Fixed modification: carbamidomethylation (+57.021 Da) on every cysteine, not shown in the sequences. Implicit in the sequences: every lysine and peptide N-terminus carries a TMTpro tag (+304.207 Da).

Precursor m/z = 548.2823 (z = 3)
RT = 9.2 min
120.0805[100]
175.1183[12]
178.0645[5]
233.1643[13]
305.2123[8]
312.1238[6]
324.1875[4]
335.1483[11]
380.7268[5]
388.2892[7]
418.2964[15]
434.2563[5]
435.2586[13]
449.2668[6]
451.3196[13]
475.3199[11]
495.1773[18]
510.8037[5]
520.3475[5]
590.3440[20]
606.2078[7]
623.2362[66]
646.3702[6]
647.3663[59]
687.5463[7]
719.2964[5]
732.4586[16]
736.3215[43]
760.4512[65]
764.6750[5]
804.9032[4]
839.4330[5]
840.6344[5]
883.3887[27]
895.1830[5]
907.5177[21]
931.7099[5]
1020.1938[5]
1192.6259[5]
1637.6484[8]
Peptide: LGDGLFLQCCR
Probability: 99%
Modifications: only the fixed ones | Elemental formula: C64[13C]7H116N18[15N]2O20S2 | Calculated mass: 1641.8292 Da | Taxon: Homo sapiens | Precursor neutral mass: 1641.825 Da | Residues whose order the peaks leave open: none
Marked peaks: 175.1183 (y1), 335.1483 (y2), 495.1773 (y3), 623.2362 (y4), 312.1238 (y4^2), 736.3215 (y5), 883.3887 (y6), 418.2964 (b1), 475.3199 (b2), 590.3440 (b3), 647.3663 (b4), 760.4512 (b5), 907.5177 (b6), 606.2078 (y4-NH3), 719.2964 (y5-NH3), 732.4586 (a5), 120.0805 (imm F), 305.2123 (tag ion)

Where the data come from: The biological material was derived from Homo sapiens. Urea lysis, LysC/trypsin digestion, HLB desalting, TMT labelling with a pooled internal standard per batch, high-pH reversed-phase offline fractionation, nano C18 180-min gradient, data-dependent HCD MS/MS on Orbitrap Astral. Experimental condition: run type: fraction series; material: spinal cord tissue; extract: high-pH reversed-phase peptide fraction; fraction: 05. The peptides result from digestion with trypsin. Instrument: Orbitrap Astral (fragmentation by HCD).